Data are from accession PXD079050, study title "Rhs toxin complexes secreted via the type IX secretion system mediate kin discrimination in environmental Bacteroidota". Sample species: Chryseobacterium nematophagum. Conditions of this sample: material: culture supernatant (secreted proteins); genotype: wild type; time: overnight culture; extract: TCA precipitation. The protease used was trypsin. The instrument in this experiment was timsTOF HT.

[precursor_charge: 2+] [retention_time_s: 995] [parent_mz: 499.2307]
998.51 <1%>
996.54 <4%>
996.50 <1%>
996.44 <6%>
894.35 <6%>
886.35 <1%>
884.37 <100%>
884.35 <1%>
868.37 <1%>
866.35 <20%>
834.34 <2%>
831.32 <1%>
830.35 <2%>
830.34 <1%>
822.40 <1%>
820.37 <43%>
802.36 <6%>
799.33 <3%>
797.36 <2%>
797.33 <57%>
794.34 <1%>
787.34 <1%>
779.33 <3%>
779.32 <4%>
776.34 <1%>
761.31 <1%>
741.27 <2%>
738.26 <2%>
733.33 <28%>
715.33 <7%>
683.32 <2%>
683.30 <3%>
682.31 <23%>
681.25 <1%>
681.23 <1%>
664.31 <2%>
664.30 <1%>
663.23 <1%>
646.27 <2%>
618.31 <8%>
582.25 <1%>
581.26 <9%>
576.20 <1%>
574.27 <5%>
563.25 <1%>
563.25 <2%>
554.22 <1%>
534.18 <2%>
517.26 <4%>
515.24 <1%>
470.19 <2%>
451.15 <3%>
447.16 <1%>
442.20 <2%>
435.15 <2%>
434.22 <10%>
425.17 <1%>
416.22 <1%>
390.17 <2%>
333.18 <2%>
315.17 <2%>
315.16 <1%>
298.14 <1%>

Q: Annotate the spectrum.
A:
y3 +EGK	333.18
y4 +T	434.22
y5 +M[+15.9949]	581.26
y6 +T	682.31
y7 +D	797.33
y8 +S	884.37
y3-H2O	315.17
y4-H2O	416.22
y5-CH4SO	517.26
y5-H2O	563.25
y6-CH4SO	618.31
y6-H2O	664.30
y7-CH4SO	733.33
y7-H2O	779.33
y7-H2O^2	390.17
y8-CH4SO	820.37
y8-H2O	866.35
b3-H2O	298.14
b8-CH4SO	787.34
M[+15.9949]TEG internal	435.15
SDTM[+15.9949] internal	451.15

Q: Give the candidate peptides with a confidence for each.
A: LSDTM[+15.9949]TEGK
Conf.: 0.99